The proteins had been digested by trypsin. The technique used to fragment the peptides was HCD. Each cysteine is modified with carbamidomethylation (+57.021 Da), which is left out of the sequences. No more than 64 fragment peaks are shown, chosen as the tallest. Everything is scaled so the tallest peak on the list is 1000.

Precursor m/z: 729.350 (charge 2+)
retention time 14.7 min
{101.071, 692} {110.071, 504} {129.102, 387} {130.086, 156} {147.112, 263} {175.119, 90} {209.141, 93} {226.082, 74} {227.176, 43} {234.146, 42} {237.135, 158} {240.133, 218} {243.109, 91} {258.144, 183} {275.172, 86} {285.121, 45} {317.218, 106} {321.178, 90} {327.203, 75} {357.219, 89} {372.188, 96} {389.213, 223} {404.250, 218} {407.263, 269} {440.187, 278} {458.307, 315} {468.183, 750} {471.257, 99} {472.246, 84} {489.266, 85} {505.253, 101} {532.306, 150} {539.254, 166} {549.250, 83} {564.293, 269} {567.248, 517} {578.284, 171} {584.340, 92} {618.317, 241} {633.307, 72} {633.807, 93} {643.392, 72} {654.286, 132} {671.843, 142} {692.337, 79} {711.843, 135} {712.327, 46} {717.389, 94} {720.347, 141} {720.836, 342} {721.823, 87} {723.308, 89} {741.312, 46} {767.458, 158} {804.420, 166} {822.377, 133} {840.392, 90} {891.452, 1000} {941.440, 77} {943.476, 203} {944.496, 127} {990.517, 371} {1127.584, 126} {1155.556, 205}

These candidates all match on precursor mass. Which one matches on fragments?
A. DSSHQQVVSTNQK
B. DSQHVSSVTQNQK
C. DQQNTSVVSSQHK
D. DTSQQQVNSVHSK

B (DSQHVSSVTQNQK).

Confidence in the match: near certain, 99%
Identified fragments: 147.112: y1, 275.172: y2, 389.213: y3, 618.317: y5, 717.389: y6, 804.420: y7, 891.452: y8, 990.517: y9, 1127.584: y10, 564.293: y10^2, 671.843: y12^2, 468.183: b4, 567.248: b5, 654.286: b6, 741.312: b7, 840.392: b8, 941.440: b9, 129.102: y1-H2O, 130.086: y1-NH3, 258.144: y2-NH3, 372.188: y3-NH3, 549.250: b5-H2O, 723.308: b7-H2O, 822.377: b8-H2O, 440.187: a4, 539.254: a5, 720.347: prec-H2O^2, 720.836: prec-NH3^2, 209.141: HV-CO internal, 237.135: HV internal, 243.109: QN internal, 101.071: Q immonium, 110.071: H immonium